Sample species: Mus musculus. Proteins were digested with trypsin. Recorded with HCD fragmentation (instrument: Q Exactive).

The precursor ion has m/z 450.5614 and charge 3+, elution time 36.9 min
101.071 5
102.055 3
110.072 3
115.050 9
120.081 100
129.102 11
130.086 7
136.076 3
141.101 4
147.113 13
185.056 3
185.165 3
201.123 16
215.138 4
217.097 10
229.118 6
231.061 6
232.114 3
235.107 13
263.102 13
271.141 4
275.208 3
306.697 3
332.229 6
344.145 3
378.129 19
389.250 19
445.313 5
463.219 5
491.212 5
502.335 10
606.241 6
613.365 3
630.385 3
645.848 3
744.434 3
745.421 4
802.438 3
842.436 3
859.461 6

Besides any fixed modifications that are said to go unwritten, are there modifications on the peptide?
Yes, the peptide has a diglycine remnant of ubiquitin on K9.

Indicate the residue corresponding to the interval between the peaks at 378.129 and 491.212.
The observed gap, 113.083, agrees with the residue mass of leucine or isoleucine (L/I), 113.084.

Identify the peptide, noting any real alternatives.
FDDLDNQIK[+114.0429]K
How sure: 99%
Lower-ranked matches: none close

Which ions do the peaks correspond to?
* 101.071 = immonium Q
* 120.081 = immonium F
* 129.102 = y1-H2O
* 130.086 = y1-NH3
* 147.113 = y1
* 201.123 = int. DL-CO
* 229.118 = int. DL
* 231.061 = int. DD
* 235.107 = a2
* 263.102 = b2
* 344.145 = int. DDL
* 378.129 = b3
* 389.250 = y2
* 463.219 = a4
* 491.212 = b4
* 502.335 = y3
* 606.241 = b5
* 613.365 = y4-NH3
* 744.434 = y5
* 842.436 = y6-NH3
* 859.461 = y6

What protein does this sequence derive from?
Cyclin-dependent kinase 1 (Cdk1, P11440), residues 287 to 296; the same sequence is also encoded elsewhere (other genes: 1).

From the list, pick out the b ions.
b2, b3, b4 and b5.

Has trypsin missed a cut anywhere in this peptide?
No missed sites.